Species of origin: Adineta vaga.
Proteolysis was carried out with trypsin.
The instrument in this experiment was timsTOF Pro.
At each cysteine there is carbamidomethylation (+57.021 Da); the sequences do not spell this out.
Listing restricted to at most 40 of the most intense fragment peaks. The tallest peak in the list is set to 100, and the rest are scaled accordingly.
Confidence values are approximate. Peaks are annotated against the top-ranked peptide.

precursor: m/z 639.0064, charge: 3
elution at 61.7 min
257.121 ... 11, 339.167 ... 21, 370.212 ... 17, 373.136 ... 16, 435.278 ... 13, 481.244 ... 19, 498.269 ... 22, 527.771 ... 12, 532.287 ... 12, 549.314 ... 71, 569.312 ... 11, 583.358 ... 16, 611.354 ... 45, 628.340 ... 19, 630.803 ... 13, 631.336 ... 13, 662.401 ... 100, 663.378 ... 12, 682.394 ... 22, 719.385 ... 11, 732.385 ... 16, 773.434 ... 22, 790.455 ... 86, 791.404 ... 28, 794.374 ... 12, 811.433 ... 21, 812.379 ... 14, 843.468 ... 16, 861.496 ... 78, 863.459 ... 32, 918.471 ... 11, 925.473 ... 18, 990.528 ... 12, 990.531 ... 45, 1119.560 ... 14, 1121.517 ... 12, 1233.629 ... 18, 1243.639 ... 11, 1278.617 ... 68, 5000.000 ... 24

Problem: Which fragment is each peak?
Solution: 662.401 y5, 790.455 y6, 861.496 y7, 549.314 y4, 611.354 b5, 990.531 y8, 773.434 y6-NH3, 498.269 b4, 682.394 b6, 811.433 b7, 481.244 b4-NH3, 925.473 b8, 1233.629 y10, 370.212 b3, 583.358 a5, 373.136 internal ENE, 435.278 y3, 532.287 y4-NH3

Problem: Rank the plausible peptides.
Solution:
* LQQQIAENEAQINLFR 0.99

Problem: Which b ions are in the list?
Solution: b3, b4, b5, b6, b7 and b8.

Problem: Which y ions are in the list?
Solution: y3, y4, y5, y6, y7, y8 and y10.